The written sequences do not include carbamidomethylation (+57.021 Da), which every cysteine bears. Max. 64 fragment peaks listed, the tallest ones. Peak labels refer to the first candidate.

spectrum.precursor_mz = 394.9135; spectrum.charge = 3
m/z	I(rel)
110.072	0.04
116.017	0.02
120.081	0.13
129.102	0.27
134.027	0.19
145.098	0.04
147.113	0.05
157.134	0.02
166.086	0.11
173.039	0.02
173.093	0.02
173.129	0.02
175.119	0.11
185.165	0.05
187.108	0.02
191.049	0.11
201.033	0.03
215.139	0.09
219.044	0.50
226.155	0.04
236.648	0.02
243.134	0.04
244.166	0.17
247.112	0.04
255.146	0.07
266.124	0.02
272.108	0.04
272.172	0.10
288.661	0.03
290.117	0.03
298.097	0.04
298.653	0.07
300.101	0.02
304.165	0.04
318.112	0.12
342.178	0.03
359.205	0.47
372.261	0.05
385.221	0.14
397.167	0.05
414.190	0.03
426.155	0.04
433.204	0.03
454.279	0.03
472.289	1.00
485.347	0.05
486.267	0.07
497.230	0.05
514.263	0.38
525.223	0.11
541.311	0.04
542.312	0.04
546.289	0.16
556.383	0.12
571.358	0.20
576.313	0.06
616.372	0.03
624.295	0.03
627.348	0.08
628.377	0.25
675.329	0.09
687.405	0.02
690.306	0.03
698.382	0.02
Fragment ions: 514.263 b4+ | 129.102 y1-H2O+ | 244.166 y2+ | 385.221 b3+ | 556.383 y5+ | 627.348 b5+ | 486.267 a4+ | 485.347 y4+ | 372.261 y3+ | 147.113 y1+ | 226.155 y2-H2O+ | 698.382 b6+
Best candidate: RLDEIALKPK 99%
Precursor error: +4.6 ppm
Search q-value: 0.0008
Protein match: Fibronectin type-III domain-containing protein (LOC110437898, A0AB32TFN5)
Protein positions: 1188-1197

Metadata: The sample comes from Danio rerio. The sample: material: gut; genotype: wild type. Digestion protease: trypsin. Acquisition: HCD on Orbitrap Exploris 480.